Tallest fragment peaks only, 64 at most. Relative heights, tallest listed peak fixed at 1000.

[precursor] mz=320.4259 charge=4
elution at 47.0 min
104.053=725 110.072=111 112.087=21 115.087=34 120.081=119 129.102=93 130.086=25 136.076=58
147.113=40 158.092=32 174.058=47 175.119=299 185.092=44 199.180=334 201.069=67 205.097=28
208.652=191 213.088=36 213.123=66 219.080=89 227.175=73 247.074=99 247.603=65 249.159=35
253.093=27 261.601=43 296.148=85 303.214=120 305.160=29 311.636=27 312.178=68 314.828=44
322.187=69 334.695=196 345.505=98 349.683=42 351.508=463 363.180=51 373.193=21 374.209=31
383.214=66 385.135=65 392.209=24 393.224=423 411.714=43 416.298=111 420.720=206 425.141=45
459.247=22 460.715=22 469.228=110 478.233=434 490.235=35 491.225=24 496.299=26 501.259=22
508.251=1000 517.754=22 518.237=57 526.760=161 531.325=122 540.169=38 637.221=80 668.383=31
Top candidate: ILPDGDHDLKR
Conf.: high, 99%
Modified residues: none; Chemical formula: C55H91N17O18; Share of listed intensity explained: 46%; Backbone bonds with an ion: 9 of 10
Identified fragments:
* 351.508 = y9^3
* 478.233 = y8^2
* 199.180 = a2
* 175.119 = y1
* 420.720 = y7^2
* 334.695 = y5^2
* 208.652 = y3^2
* 526.760 = y9^2
* 531.325 = y4
* 303.214 = y2
* 110.072 = Imm-H
* 416.298 = y3
* 469.228 = y8-H2O^2
* 637.221 = internal PDGDHD
* 227.175 = b2
* 385.135 = internal PDGD
* 425.141 = internal DGDH
* 185.092 = internal PD-CO
* 411.714 = y7-H2O^2
* 213.088 = internal PD
* 158.092 = y1-NH3
* 668.383 = y5
* 253.093 = internal DH
* 392.209 = y6^2
* 517.754 = y9-H2O^2
* 112.087 = Imm-R-NH3

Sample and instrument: Sample organism: Homo sapiens. Sample conditions: material: glioblastoma cell line cells. Note that fragmentation was by HCD.